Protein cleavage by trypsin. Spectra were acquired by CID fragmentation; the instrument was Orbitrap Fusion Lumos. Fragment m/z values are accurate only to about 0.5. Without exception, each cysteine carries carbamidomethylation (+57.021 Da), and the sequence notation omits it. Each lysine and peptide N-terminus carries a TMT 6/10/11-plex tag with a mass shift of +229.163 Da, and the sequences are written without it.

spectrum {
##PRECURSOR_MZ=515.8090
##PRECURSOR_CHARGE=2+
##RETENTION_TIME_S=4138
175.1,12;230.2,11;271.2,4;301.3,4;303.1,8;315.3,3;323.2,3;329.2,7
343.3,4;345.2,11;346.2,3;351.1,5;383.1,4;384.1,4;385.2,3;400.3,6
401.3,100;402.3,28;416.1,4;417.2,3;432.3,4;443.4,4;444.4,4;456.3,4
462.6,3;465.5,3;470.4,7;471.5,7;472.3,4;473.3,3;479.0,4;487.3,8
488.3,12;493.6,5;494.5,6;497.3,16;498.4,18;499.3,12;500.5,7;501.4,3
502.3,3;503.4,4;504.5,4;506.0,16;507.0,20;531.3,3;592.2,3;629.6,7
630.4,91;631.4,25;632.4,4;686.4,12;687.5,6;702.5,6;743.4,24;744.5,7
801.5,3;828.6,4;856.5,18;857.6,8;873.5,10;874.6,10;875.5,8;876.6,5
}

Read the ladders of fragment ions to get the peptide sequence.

A precursor at m/z 515.8090 with charge 2+ means a neutral mass of 1029.603 Da.

Reading the y ions from the C-terminus, with water plus a proton (19.018) as the start:
y1 175.1: +156.1 = R
y3 401.3: +226.2 = a gap that may be E + P, or L/I + L/I (this step gives no order)
y5 631.4: +230.1 = a gap that may be D + D, or E + T, or M + V (this step gives no order)
Between the last y ion and the whole peptide (MH+): 399.2 = a gap that may be A + V, or G + L/I, after taking off the terminal +229.16 (this step gives no order)

Here is the b series, read from the N-terminus and starting from a proton (1.007):
b1 329.2: +328.2 = V with the terminal +229.16
b2 400.3: +71.1 = A
b4 630.4: +230.1 = a gap that may be D + D, or E + T, or M + V (this step gives no order)
b5 743.4: +113.0 = L/I
b6 856.5: +113.1 = L/I
What is left from the last b ion to MH+ less water: 156.1 = R

These steps get as far as VA(230.1 Da)LLR, leaving the gaps open. Any L could be I.

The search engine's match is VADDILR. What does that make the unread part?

- DD: calculated 230.054, observed 230.1
Whole peptide: calculated 1029.602 Da, measured 1029.603.

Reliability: confident, 98%
Matched peaks: y1+ at 175.1, y2-NH3+ at 271.2, a1+ at 301.3, b1+ at 329.2, b2+ at 400.3, y3+ at 401.3, y3+ isotope at 402.3, a3+ at 487.3, b3-H2O+ at 497.3, y4-H2O+ at 498.4, prec-H2O++ at 507.0, b4+ at 630.4, y5+ at 631.4, y5+ isotope at 632.4, b5+ at 743.4, b5+ isotope at 744.5, b6+ at 856.5, b6+ isotope at 857.6